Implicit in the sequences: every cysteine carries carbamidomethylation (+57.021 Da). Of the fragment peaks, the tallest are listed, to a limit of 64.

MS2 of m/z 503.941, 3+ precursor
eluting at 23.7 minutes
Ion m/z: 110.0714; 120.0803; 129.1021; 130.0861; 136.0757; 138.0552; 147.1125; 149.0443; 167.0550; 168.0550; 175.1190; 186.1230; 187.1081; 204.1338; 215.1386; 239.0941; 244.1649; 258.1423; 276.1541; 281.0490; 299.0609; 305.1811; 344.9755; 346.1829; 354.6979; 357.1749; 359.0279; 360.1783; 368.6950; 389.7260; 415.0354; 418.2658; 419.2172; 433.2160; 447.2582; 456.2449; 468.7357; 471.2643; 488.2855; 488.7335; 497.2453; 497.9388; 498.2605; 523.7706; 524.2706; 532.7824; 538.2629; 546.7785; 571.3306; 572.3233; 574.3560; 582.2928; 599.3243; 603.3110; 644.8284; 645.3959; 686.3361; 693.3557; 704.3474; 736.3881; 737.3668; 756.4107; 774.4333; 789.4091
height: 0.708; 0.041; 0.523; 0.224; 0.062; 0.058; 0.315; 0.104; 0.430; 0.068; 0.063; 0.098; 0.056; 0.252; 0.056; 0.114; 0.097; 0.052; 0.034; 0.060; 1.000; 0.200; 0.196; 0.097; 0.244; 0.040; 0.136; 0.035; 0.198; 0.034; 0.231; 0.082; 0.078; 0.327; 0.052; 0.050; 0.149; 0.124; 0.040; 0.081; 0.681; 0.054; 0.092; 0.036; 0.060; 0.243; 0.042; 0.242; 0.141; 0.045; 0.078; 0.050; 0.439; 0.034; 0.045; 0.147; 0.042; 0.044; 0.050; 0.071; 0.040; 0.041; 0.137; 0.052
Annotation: y1 = 147.1125; y2 = 204.1338; y3 = 305.1811; y4 = 418.2658; y6 = 574.3560; y7 = 645.3959; y8 = 774.4333; y9++ = 456.2449; b4 = 471.2643; b5 = 599.3243; b6 = 736.3881; b6++ = 368.6950; b7++ = 433.2160; b8++ = 468.7357; b9++ = 497.2453; b10++ = 546.7785; y1-H2O = 129.1021; y1-NH3 = 130.0861; y2-H2O = 186.1230; y2-NH3 = 187.1081; b5-NH3 = 582.2928; b6-NH3++ = 360.1783; b9-NH3++ = 488.7335; b10-NH3++ = 538.2629; a5 = 571.3306; prec-H2O+++ = 497.9388; prec-NH3+++ = 498.2605; internal LT = 215.1386; internal EAGV = 357.1749; immonium H = 110.0714
Peptide call: RLSNQHEAGVLTGK
Probability: 0.99
Modified residues: none
Share of listed intensity explained: 59%
Backbone bonds with an ion: 10 of 13
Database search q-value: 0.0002

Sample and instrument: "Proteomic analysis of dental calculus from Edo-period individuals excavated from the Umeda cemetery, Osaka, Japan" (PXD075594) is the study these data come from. Conditions of this sample: organism: Homo sapiens; material: dental calculus (archaeological). Digestion protease: trypsin. The peptide ions were fragmented by HCD; the mass spectrometer was Q Exactive Plus.